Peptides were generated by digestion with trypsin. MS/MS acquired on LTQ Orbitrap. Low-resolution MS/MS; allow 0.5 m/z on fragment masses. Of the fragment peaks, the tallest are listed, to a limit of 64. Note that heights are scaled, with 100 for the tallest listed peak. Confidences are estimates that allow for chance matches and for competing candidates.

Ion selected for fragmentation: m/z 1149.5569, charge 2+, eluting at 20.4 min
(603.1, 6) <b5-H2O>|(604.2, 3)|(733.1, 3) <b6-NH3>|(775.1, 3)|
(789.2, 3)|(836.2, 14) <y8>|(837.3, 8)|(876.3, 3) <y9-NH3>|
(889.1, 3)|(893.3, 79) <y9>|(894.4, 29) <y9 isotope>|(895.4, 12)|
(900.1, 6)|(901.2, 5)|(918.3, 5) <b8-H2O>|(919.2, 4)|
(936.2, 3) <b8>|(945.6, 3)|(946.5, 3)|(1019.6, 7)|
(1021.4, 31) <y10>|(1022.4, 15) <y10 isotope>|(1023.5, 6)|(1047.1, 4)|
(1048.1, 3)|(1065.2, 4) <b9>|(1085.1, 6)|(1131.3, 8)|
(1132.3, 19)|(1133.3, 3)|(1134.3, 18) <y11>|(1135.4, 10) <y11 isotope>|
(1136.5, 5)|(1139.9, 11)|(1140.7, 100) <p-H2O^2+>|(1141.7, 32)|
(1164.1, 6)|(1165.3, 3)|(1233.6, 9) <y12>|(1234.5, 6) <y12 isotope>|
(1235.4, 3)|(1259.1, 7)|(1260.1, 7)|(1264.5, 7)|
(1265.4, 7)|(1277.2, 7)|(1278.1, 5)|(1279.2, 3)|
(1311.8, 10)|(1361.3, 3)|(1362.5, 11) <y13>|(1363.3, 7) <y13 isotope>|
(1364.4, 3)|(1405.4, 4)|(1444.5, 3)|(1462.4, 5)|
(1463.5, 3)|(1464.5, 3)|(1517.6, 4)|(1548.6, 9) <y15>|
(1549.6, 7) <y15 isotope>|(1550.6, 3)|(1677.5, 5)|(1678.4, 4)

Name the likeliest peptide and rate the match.
EMFNVESVEVIKGPSGAYEGR (99%)

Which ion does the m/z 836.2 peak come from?
You are looking at y8 at m/z 836.2, which corresponds to the last 8 residues (PSGAYEGR), charge 1+.